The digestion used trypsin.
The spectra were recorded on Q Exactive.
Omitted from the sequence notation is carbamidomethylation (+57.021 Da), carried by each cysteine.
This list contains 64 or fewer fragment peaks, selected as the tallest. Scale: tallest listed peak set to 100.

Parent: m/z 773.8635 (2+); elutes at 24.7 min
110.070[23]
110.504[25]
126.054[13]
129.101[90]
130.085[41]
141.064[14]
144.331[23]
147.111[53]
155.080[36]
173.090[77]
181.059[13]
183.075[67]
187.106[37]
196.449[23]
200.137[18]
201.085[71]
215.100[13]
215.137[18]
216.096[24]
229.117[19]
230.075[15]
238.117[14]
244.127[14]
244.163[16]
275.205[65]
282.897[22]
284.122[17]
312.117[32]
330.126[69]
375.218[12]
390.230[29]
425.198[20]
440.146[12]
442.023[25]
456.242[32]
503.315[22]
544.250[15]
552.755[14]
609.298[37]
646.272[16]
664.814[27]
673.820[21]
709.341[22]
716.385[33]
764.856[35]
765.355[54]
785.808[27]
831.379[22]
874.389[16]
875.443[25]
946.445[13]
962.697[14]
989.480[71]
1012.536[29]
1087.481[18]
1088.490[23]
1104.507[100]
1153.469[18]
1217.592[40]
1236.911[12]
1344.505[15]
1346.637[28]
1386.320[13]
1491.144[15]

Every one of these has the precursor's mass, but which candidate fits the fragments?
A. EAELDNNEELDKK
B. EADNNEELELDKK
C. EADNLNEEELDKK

Pick A, EAELDNNEELDKK. The matched b and y ions number 15 for A, 8 for B and 8 for C.

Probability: 99%
Assigned peaks:
ion	m/z
y9	1104.507
y1-H2O	129.101
a2	173.090
b2	201.085
y8	989.480
b3	330.126
b2-H2O	183.075
y2	275.205
prec-H2O²⁺ isotope	765.355
y1	147.111
y1-NH3	130.085
y10	1217.592
y10²⁺	609.298
prec-H2O²⁺	764.856
b3-H2O	312.117
y3	390.230
y11	1346.637
y11-H2O²⁺	664.814
y7	875.443
y9-NH3 isotope	1088.490
y4	503.315
y12²⁺	709.341
y11²⁺	673.820
b4-H2O	425.198
internal LD	229.117
y9-NH3	1087.481
y9-NH3²⁺	544.250
internal DN	230.075
internal DK	244.127
y9²⁺	552.755